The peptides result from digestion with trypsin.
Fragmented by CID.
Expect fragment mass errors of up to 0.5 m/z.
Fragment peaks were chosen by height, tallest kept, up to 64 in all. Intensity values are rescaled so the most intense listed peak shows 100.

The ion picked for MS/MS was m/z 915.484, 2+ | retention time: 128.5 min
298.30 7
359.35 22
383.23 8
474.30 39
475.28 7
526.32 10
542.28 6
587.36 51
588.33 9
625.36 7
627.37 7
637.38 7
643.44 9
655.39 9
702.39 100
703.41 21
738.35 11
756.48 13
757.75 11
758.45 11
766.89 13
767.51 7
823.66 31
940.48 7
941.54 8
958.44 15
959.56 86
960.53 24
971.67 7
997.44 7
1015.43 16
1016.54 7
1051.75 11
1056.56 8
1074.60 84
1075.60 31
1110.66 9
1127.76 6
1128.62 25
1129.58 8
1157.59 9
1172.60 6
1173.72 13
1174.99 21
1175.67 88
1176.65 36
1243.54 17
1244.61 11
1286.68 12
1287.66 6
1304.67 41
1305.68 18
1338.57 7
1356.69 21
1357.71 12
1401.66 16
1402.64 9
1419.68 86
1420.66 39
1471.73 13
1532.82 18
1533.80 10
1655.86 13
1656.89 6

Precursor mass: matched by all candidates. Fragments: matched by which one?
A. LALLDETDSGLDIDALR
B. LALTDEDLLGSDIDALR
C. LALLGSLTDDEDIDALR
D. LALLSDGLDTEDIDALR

Answer: A
In terms of matched b and y ions, the counts are 23 for A, 16 for B, 14 for C and 14 for D.

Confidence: high
Ions assigned: y6+ (702.39) | y11+ (1175.67) | y9+ (959.56) | y13+ (1419.68) | y10+ (1074.60) | y5+ (587.36) | y12+ (1304.67) | y13+ isotope (1420.66) | y4+ (474.30) | y11+ isotope (1176.65) | y15++ (823.66) | y10+ isotope (1075.60) | b11+ (1128.62) | y9+ isotope (960.53) | y3+ (359.35) | b13+ (1356.69) | y6+ isotope (703.41) | y12+ isotope (1305.68) | y14+ (1532.82) | b12+ (1243.54) | y13-H2O+ (1401.66) | b10+ (1015.43) | b9+ (958.44) | y14++ (766.89) | b14+ (1471.73) | b16+ (1655.86) | b7+ (756.48) | y12-H2O+ (1286.68) | b13+ isotope (1357.71) | b12+ isotope (1244.61) | b7-H2O+ (738.35) | b5+ (526.32) | y14+ isotope (1533.80) | b11-H2O+ (1110.66) | b6+ (655.39) | y11-H2O+ (1157.59) | y9-H2O+ (941.54) | b11+ isotope (1129.58) | y10-H2O+ (1056.56) | b10-H2O+ (997.44) | b9-H2O+ (940.48) | b10+ isotope (1016.54) | b3+ (298.30) | b6-H2O+ (637.38) | y4+ isotope (475.28) | a6+ (627.37) | b13-H2O+ (1338.57) | b16+ isotope (1656.89)